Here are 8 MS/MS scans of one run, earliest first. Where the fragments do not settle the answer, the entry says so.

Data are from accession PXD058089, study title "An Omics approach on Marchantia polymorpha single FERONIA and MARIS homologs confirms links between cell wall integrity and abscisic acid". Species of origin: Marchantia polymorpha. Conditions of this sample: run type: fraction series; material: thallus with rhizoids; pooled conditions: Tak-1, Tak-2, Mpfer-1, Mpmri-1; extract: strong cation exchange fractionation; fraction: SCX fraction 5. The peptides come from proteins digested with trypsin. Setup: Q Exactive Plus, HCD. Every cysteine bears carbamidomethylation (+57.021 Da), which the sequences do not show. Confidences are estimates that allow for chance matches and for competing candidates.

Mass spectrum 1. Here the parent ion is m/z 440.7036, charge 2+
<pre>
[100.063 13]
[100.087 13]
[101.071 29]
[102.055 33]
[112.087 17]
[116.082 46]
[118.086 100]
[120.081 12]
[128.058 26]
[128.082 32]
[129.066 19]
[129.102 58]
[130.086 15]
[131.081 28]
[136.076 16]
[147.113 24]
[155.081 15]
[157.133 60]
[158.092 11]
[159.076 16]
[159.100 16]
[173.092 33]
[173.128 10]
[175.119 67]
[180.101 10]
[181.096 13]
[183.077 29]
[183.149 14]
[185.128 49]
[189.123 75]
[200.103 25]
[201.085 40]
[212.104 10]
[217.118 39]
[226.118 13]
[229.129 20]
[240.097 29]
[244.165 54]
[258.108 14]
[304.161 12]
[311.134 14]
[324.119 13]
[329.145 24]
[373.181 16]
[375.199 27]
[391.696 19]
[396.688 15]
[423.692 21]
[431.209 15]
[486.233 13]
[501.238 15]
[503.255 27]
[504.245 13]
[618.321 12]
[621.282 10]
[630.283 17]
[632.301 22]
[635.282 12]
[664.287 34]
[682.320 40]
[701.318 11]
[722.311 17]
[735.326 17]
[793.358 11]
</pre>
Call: unassigned

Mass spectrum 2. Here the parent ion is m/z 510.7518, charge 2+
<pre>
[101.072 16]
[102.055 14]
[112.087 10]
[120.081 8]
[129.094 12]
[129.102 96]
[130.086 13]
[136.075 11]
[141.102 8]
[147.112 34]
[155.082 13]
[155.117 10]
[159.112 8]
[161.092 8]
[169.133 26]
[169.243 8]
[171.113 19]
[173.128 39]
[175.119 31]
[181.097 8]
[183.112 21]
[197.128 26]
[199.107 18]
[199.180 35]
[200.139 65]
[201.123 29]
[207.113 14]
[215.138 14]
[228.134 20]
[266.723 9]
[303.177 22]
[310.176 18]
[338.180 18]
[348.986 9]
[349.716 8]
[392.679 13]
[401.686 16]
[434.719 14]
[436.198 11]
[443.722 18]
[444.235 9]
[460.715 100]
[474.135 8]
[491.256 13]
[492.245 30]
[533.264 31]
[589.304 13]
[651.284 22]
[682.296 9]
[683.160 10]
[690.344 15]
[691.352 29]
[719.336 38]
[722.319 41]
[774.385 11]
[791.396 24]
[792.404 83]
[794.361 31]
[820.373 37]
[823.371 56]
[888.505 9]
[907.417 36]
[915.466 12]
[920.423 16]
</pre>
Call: LSTGETEQR
P(correct): 90%
Modifications: none; Elemental formula: C40H69N13O18; Calculated monoisotopic mass: 1019.4884 Da; Cleavages seen: 6 of 8; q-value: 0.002
Ion assignments:
ion	m/z
Imm-Q	101.072
Imm-E	102.055
Imm-R-NH3	112.087
a2	173.128
y1	175.119
b2-H2O	183.112
b2	201.123
y2	303.177
y7-H2O^2+	401.686
y4	533.264
y6	719.336
y7	820.373
y8	907.417
Likely interfering peptide: VPTACSTQR, 2+, precursor 510.25. Ions: b2 197.128, y4 491.256, y5 651.284, y6 722.319, y7 823.371, y8 920.423

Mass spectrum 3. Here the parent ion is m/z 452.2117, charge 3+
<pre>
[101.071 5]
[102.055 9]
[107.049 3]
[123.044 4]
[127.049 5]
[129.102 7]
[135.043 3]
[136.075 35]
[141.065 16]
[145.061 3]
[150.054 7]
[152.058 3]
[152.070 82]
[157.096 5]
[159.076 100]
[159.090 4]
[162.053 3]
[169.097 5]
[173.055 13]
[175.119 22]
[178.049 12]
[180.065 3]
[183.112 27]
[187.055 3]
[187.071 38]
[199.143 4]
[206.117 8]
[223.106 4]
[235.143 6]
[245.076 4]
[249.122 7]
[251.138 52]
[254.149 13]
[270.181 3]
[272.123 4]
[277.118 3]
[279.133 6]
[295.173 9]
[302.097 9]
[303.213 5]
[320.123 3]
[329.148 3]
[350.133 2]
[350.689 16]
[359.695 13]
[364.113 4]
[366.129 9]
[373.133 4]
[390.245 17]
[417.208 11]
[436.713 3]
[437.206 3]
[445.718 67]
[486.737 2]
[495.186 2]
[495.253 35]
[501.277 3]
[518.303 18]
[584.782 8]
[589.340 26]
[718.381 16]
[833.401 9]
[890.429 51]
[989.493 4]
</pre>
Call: no peptide assigned

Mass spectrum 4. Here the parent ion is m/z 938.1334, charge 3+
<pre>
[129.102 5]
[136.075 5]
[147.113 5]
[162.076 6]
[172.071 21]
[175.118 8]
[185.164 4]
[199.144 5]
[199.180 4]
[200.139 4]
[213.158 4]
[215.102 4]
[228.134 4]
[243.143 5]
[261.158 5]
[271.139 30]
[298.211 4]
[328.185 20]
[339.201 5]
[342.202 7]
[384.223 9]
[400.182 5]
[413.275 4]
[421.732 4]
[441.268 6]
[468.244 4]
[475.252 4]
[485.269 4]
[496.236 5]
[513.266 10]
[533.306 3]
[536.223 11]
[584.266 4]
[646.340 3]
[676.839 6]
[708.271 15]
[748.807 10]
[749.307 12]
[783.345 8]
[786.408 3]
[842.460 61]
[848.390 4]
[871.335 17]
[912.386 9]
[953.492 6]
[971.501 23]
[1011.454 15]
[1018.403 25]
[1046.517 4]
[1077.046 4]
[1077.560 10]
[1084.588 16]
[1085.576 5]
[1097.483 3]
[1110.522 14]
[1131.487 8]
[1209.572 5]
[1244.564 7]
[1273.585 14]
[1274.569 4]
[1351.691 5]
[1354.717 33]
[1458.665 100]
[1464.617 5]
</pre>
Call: not identified
Some peaks fit a peptide that may have been co-isolated: SAENSLYVVEGM[Oxidation]QFER, 2+, precursor 937.93. Ions: y1 175.118, y6 783.345, y7 912.386, y8 1011.454, y9 1110.522, y10 1273.585

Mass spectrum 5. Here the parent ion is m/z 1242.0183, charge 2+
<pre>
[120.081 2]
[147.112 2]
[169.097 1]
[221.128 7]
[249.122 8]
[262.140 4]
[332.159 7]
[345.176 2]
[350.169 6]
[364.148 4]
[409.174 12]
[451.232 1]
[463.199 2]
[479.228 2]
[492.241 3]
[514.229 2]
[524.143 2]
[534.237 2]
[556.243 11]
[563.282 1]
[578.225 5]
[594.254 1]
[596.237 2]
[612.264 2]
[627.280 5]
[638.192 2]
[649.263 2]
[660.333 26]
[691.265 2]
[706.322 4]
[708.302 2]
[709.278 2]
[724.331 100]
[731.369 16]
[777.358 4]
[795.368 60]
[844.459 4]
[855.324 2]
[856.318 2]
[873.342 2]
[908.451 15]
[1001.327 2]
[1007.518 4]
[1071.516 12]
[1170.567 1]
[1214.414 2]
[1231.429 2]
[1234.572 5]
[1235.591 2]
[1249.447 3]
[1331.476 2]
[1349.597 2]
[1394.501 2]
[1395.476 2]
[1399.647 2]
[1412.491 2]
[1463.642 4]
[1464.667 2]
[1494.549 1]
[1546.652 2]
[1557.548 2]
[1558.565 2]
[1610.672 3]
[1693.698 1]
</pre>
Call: not identified

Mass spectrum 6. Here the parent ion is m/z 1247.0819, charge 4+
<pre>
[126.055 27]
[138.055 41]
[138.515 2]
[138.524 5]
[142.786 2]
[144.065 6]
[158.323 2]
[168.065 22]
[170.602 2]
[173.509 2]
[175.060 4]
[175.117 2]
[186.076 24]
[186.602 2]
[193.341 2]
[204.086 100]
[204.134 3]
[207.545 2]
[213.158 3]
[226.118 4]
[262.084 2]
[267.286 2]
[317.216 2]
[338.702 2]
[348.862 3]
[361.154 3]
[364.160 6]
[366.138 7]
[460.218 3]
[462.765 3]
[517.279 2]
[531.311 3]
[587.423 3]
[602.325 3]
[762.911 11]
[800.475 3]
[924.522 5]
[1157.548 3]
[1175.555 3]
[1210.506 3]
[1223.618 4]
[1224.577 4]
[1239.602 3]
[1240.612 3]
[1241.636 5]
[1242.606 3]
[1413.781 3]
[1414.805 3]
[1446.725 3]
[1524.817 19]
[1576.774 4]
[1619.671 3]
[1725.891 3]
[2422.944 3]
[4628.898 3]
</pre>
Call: no reliable match

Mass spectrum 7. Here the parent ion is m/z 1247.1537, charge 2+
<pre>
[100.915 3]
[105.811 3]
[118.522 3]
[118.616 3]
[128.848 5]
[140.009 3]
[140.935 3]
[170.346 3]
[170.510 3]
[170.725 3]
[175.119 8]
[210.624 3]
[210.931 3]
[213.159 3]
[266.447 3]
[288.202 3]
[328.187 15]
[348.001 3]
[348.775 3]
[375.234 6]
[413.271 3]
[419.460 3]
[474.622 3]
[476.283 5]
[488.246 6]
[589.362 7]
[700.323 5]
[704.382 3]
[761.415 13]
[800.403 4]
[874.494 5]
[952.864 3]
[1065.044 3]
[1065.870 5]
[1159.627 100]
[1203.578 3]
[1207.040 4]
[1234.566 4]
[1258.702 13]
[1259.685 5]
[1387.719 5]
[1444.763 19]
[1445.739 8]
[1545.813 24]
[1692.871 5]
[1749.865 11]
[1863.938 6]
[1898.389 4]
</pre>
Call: no peptide assigned

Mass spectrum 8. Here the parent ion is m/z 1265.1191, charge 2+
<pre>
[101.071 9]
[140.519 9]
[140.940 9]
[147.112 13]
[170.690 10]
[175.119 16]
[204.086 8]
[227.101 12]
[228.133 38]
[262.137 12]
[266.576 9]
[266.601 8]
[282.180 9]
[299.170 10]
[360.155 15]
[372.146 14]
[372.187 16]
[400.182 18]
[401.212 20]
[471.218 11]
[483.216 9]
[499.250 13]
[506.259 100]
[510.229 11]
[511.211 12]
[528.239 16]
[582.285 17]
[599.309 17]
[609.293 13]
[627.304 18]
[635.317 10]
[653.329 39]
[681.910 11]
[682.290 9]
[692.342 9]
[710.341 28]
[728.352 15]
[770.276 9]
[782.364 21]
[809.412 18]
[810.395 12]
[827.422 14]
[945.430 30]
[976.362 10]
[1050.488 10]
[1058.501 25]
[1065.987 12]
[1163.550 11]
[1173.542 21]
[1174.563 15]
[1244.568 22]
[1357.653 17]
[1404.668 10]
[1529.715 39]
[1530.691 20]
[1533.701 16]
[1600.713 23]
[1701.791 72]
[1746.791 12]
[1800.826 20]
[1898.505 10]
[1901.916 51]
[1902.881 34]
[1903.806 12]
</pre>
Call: no peptide assigned